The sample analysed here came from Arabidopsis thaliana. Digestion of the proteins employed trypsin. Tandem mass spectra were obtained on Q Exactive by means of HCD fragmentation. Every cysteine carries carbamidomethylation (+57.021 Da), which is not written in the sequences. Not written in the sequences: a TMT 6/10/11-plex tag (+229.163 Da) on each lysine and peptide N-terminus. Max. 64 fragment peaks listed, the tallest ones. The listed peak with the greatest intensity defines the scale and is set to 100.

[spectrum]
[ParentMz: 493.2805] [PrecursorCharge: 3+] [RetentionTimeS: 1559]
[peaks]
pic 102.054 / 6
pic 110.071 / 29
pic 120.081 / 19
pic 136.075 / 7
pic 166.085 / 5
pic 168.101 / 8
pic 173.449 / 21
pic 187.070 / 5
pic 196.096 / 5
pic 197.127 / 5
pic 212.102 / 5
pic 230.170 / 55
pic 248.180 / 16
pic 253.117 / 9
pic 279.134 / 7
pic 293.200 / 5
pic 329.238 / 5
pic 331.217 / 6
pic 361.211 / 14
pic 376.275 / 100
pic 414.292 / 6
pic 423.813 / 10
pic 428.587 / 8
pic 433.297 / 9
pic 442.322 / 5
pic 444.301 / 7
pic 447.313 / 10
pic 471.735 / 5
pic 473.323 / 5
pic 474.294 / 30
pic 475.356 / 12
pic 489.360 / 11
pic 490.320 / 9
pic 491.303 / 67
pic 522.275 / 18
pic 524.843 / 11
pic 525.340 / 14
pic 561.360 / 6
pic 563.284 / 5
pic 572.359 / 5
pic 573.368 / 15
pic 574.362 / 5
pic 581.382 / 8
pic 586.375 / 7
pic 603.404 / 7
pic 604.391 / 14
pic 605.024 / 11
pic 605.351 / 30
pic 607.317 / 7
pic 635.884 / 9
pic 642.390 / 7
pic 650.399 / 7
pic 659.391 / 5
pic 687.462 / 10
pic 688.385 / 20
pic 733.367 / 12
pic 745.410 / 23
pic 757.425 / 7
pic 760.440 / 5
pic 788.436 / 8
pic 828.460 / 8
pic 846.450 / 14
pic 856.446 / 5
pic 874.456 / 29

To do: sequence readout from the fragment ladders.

The precursor sits at m/z 493.2805 with charge 3+, so the neutral mass is 1476.820 Da.

y series, C-terminal residue first, counted from water plus a proton (19.018):
y1 376.275: +357.257 = K(+229.16)
y2 491.303: +115.028 = D
y3 604.391: +113.088 = L/I
From the last y ion up to MH+: 873.44 = an unassigned stretch

With a proton (1.007) as the starting point, the b ladder from the N-terminus reads:
b1 361.211: +360.204 = M with the terminal +229.16
b2 474.294: +113.083 = L/I
b3 573.368: +99.074 = V
b4 688.385: +115.017 = D
b5 745.410: +57.025 = G
b6 874.456: +129.046 = E
Last b ion to whole peptide (MH+, less water): 585.36 = an unassigned stretch

Assigned peptide MLVDGEIDK, theoretical mass 1476.826 Da. Note that the steps do not separate L from I.

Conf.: 0.99
Annotated peaks:
376.28 → y1
491.30 → y2
230.17 → cleaved tag
474.29 → b2
874.46 → b6
745.41 → b5
688.39 → b4
573.37 → b3
604.39 → y3
361.21 → b1
586.38 → y3-H2O
102.05 → imm E
856.45 → b6-H2O